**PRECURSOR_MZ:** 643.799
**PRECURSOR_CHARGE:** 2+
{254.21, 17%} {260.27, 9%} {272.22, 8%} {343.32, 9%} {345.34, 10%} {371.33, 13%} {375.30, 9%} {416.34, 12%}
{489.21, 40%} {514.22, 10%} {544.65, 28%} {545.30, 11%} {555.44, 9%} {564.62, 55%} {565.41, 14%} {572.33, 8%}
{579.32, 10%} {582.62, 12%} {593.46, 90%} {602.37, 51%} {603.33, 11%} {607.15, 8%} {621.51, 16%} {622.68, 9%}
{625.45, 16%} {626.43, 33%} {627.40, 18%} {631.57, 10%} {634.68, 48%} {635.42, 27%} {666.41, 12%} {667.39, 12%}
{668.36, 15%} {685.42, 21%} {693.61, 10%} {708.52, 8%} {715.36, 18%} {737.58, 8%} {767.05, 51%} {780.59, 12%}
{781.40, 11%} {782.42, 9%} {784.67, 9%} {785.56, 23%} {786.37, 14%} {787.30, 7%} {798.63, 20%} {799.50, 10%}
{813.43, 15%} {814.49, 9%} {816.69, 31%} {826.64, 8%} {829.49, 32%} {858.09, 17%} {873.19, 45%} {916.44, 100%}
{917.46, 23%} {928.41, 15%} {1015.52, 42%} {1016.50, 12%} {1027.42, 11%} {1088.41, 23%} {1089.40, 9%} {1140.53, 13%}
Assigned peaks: y2 (260.27), y9^2 (593.46), precursor-H2O^2 (634.68), y5 (666.41), y6 (813.43), y6+i (814.49), y7 (928.41), b8 (1027.42), y8 (1088.41), y8+i (1089.40), b9 (1140.53)
Proposed peptides: {"TPC(cam)DFFQMLK": 0.99}
Mods: carbamidomethylation on C3; Chemical formula: C58H87N13O16S2; Theoretical neutral mass: 1285.5835 Da; Explained intensity: 20%; Precursor neutral mass: 1285.583 Da; Order not shown by the fragments: F6-M8

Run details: The sample comes from Magallana gigas. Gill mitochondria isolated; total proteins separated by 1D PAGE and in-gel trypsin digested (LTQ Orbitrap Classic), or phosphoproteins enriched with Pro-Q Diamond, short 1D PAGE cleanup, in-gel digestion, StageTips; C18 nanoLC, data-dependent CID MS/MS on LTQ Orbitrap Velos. Sample details: material: gill mitochondria; extract: phosphoprotein-enriched mitochondrial proteins. The proteins had been digested by trypsin. MS2 resolution: low (0.5 m/z tolerance).